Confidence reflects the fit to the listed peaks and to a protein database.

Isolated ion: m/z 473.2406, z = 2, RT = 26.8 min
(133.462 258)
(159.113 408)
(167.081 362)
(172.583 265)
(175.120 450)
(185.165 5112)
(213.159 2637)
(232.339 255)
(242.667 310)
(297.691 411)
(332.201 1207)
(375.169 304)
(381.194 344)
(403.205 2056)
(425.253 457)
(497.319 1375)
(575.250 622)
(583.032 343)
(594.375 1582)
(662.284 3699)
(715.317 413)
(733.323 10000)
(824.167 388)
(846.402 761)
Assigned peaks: 175.120 -> y1, 185.165 -> a2, 213.159 -> b2, 403.205 -> y3, 575.250 -> y5, 662.284 -> y6, 715.317 -> y7-18, 733.323 -> y7, 846.402 -> y8
Interpretation: VLASGDNNR
Probability: 0.99
Elemental formula: C37H64N14O15 | Calculated mass: 944.4676 Da | Share of listed intensity explained: 76% | Bond coverage: 6 of 8 | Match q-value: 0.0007 | Source protein: Lysosomal phospholipase A and acyltransferase (PLA2G15, Q8NCC3) | Position in protein: 239-247 | Order taken from the database: G5-D6

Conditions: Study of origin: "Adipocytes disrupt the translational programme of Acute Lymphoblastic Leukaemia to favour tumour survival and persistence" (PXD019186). Organism of origin: Homo sapiens. Protease used: trypsin. Instrument | Q Exactive.